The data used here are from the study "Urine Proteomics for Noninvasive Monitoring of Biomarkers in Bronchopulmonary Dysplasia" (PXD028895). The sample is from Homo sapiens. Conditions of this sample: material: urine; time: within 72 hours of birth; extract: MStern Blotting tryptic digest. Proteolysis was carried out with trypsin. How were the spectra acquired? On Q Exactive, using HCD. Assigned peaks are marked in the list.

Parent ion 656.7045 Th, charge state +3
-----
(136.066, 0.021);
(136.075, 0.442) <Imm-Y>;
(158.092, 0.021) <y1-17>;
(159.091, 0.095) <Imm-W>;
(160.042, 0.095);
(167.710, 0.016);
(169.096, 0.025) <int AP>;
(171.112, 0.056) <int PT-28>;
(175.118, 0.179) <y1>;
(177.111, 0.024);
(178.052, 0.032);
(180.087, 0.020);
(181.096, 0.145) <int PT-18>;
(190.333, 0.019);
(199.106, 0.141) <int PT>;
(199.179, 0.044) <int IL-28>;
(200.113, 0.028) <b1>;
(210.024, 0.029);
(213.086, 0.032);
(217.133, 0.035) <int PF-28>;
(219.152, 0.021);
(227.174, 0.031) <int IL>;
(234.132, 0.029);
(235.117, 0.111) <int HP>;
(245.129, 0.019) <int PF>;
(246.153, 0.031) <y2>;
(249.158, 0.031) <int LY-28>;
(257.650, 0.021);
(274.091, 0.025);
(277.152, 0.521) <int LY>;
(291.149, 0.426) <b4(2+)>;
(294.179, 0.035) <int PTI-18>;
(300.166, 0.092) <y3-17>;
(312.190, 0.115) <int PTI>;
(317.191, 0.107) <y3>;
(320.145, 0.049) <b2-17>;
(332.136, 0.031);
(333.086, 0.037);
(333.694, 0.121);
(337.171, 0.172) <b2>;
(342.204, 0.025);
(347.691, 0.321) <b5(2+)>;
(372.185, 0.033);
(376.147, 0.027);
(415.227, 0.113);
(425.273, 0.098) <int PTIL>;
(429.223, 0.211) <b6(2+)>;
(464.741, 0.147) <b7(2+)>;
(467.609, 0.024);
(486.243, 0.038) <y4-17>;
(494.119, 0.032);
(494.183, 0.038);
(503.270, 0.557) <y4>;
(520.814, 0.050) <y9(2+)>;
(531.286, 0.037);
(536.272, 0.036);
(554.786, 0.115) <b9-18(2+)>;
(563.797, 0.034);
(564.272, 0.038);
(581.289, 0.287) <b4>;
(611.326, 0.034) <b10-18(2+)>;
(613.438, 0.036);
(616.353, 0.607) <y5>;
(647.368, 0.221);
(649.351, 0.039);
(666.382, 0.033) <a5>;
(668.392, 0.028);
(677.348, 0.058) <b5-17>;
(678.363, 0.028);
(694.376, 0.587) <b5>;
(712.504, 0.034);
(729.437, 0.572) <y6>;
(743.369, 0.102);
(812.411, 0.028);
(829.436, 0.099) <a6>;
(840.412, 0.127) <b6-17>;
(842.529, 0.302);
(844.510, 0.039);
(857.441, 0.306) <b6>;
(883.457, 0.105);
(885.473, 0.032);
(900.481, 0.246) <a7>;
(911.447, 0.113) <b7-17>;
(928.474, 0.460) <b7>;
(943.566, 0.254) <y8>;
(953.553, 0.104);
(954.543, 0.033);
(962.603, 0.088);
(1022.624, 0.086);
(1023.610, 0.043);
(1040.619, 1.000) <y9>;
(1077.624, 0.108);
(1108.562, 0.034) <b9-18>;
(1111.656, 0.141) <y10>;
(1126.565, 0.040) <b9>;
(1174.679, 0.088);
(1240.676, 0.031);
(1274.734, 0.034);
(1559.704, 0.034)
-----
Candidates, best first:
#1 [+43.0058]-RHPFLYAPTILLWAAR	highly likely, 90%
PTMs: carbamylation on the N-terminus; Elemental formula: C95H142N26O20; Precursor error: +1.2 ppm; Explained intensity: 78%; Bond coverage: 14 of 15; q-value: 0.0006; From protein: Alpha-fetoprotein (AFP, P02771); Organism: Homo sapiens; Observed mass: 1967.092 Da